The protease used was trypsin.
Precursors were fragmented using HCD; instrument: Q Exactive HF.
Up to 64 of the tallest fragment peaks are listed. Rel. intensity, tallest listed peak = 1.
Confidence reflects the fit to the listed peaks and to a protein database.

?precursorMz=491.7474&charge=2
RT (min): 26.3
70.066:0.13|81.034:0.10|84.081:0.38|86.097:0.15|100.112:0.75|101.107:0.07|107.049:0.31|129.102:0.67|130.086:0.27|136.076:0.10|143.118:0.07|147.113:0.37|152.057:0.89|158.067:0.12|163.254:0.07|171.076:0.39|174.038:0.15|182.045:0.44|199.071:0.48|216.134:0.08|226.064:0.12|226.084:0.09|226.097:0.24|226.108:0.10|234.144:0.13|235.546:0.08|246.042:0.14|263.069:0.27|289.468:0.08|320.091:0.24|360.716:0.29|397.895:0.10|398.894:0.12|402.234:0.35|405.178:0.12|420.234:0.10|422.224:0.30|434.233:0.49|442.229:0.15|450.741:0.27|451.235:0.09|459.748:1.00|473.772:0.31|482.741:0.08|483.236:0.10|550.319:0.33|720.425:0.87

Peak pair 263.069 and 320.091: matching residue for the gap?
Measured gap 57.022 versus residue mass 57.021: a match to glycine (G).

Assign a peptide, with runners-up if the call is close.
DM(ox)GIKSTSK [high]

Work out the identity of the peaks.
Imm-K-NH3 = 84.081; Imm-L/I = 86.097; Imm-K = 101.107; y1-H2O = 129.102; y1-NH3 = 130.086; y1 = 147.113; b2-CH4SO = 199.071; y2-H2O = 216.134; y2 = 234.144; b2 = 263.069; b3 = 320.091; y7^2+ = 360.716; y8-CH4SO^2+ = 402.234; y4 = 422.224; y8^2+ = 434.233; precursor-CH4SO^2+ = 459.748; precursor-H2O^2+ = 482.741; precursor-NH3^2+ = 483.236; y5 = 550.319; y7 = 720.425

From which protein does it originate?
Methylcrotonoyl-CoA carboxylase subunit alpha, mitochondrial (MCCC1, Q96RQ3), residues 159 to 167.

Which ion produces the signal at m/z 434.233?
The peak at m/z 434.233 is assigned to y8^2+, which represents the last 8 residues (MGIKSTSK), charge 2+.